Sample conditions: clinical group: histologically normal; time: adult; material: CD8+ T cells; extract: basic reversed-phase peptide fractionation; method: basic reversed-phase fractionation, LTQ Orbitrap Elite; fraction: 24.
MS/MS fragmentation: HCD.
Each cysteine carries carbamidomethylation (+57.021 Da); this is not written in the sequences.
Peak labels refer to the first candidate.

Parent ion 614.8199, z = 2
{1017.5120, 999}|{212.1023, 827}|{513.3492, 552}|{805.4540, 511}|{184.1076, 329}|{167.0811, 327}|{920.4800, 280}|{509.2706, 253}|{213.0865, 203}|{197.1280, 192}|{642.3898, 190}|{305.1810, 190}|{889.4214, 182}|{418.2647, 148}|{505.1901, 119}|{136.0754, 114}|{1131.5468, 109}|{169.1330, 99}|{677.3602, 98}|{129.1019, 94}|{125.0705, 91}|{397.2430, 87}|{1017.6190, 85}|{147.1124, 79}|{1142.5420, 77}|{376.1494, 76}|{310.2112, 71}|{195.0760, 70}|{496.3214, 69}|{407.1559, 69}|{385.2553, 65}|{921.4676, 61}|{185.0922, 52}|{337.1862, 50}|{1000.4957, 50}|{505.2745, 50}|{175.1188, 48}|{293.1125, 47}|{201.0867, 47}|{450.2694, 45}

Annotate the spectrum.
147.1124 is y1, 513.3492 is y4, 642.3898 is y5, 805.4540 is y6, 920.4800 is y7, 509.2706 is y8²⁺, 212.1023 is b2, 129.1019 is y1-H2O, 496.3214 is y4-NH3, 195.0760 is b2-NH3, 407.1559 is b4-NH3, 184.1076 is a2, 185.0922 is int. PD-CO, 213.0865 is int. PD, 293.1125 is int. YE, 376.1494 is int. PDY, 505.1901 is int. PDYE, 136.0754 is Y immonium

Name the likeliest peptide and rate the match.
PNPDYEPIRK 99%

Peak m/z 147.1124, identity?
The signal at m/z 147.1124 is annotated y1: the last residue (K), charge 1+.